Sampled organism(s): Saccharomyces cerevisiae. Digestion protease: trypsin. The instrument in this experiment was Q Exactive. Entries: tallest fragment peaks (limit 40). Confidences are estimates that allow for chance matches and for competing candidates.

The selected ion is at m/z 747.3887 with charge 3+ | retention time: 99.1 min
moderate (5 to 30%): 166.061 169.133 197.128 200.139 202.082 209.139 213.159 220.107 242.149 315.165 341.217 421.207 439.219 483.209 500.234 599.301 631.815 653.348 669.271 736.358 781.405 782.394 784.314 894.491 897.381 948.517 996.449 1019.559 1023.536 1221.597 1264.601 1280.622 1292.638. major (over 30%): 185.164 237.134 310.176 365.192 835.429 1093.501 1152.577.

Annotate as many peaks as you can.
mz,ion
169.13,PV-CO internal
185.16,VL-CO internal
197.13,PV internal
200.14,AK internal
209.14,a2
213.16,VL internal
237.13,b2
242.15,QI internal
310.18,y2
365.19,b3
500.23,QIEE internal
669.27,y5
736.36,b6
835.43,b7
897.38,y7
948.52,b8
996.45,y8
1093.50,y9
1221.60,y10
1292.64,y11

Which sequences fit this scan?
- VHQIEEVLAKPVIDDEDYK	very strong, 99%

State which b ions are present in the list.
b2, b3, b6, b7 and b8.

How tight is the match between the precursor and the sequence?
Against the calculated m/z of 747.3864, the error is +3.1 ppm.